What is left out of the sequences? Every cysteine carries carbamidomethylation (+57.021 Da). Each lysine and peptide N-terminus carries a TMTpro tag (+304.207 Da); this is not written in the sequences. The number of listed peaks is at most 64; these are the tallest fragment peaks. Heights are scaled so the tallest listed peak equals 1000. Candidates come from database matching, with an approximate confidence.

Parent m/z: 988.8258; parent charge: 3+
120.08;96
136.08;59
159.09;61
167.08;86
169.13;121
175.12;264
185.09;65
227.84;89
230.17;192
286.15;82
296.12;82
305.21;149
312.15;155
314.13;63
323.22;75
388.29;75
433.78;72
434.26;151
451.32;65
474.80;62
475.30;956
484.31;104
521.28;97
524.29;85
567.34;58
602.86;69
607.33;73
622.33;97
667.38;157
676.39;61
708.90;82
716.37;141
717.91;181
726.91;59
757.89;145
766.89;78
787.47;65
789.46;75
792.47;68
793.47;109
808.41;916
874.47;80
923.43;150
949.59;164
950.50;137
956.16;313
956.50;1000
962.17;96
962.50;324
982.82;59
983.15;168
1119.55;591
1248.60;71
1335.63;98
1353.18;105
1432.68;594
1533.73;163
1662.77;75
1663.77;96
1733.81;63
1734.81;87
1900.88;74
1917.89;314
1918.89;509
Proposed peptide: EKT[Phospho]PSAETPSEPVDWTFAQR (0.99)
Mods: phosphorylation on T3 | Monoisotopic mass: 2963.4563 Da | Share of listed intensity explained: 82% | Cleavages seen: 15 of 19 | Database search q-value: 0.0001 | Source protein: Kinesin-like protein KIF1B (KIF1B, O60333) | Observed mass: 2963.456 Da
Fragment matches: 120.08 -> immonium F, 159.09 -> immonium W, 167.08 -> PS-H2O internal, 175.12 -> y1, 185.09 -> PS internal, 286.15 -> y2-NH3, 296.12 -> PSE-H2O internal, 305.21 -> intact tag, 312.15 -> PVD internal, 314.13 -> PSE internal, 433.78 -> b2(2+), 434.26 -> b1, 475.30 -> b3-H3PO4(2+), 521.28 -> y4, 524.29 -> b3(2+), 567.34 -> b5-H3PO4(2+), 602.86 -> b6-H3PO4(2+), 607.33 -> b5-H2O(2+), 622.33 -> y5, 667.38 -> b7-H3PO4(2+), 716.37 -> b7(2+), 717.91 -> b8-H3PO4(2+), 757.89 -> b8-H2O(2+), 766.89 -> b8(2+), 808.41 -> y6, 874.47 -> b11-H3PO4(2+), 923.43 -> y7, 949.59 -> b3-H3PO4, 956.16 -> precursor-H3PO4(3+), 956.50 -> precursor-H3PO4(3+) iso1, 982.82 -> precursor-H2O(3+), 983.15 -> precursor-NH3(3+), 1119.55 -> y9, 1248.60 -> y10, 1335.63 -> y11, 1432.68 -> y12, 1533.73 -> y13, 1662.77 -> y14, 1663.77 -> y14 iso1, 1733.81 -> y15, 1734.81 -> y15 iso1, 1900.88 -> y17-NH3, 1917.89 -> y17, 1918.89 -> y17 iso1

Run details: Organism of origin: Homo sapiens. Sample details: method: TMTpro 18-plex, Orbitrap HCD MS2. Cleavage enzyme: trypsin. The spectra were recorded with HCD fragmentation.